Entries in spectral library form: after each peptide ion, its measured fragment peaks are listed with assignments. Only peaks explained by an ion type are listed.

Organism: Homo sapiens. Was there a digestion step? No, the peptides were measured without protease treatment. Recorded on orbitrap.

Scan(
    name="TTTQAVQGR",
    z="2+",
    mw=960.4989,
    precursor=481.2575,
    mz_array=[72.082, 74.061, 84.045, 101.072, 158.093, 175.107, 185.093, 186.087, 203.103, 212.103, 230.114, 232.141, 286.140, 301.151, 343.173, 360.199, 459.268, 530.306, 641.337, 658.363, 741.404, 759.413],
    intensity_array=[3, 33, 11, 10, 11, 34, 26, 4, 32, 9, 20, 12, 11, 5, 4, 26, 45, 100, 11, 53, 19, 86],
    ann=["imm(V)", "a(1)", "imm(Q-NH3)", "imm(Q)", "y(1)-NH3", "a(2)", "b(2)-H2O", "QG internal", "b(2)", "TQ-H2O internal", "TQ internal", "y(2)", "b(3)-H2O", "TQA internal", "y(3)-NH3", "y(3)", "y(4)", "y(5)", "y(6)-NH3", "y(6)", "y(7)-H2O", "y(7)"]
)
Probability correct: 99%